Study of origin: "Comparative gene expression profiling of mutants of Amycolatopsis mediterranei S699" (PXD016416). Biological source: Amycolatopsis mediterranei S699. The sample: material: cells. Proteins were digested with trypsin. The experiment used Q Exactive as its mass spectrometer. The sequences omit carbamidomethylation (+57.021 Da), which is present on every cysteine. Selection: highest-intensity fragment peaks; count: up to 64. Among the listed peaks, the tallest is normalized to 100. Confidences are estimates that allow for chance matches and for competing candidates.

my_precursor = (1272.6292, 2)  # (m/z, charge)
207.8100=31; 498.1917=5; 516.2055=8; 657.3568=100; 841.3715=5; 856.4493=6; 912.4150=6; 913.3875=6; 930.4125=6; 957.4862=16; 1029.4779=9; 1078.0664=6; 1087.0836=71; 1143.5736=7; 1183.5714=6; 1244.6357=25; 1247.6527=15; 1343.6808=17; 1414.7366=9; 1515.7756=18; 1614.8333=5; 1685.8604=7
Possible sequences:
1. DNGTQITEAVTAVTWTAQPGNELK (90%)
Mods: none | Intensity explained: 68% | Cleavages seen: 11 of 23 | Protein: YncI copper-binding domain-containing protein (RAM_00475, A0A9R0NQ68) | Residues: 101-124 | Organism: Amycolatopsis mediterranei | Neutral mass: 2543.244 Da | Residues whose order the peaks leave open: D1-Q5, I6-E8, A17-Q18, P19-K24
Fragment annotation: 498.1917 = b5-H2O | 516.2055 = b5 | 657.3568 = y6 | 841.3715 = b8-H2O | 856.4493 = y8 | 912.4150 = b9-H2O | 913.3875 = b9-NH3 | 930.4125 = b9 | 957.4862 = y9 | 1029.4779 = b10 | 1143.5736 = y10 | 1183.5714 = b12-H2O | 1244.6357 = y11 | 1343.6808 = y12 | 1414.7366 = y13 | 1515.7756 = y14 | 1614.8333 = y15 | 1685.8604 = y16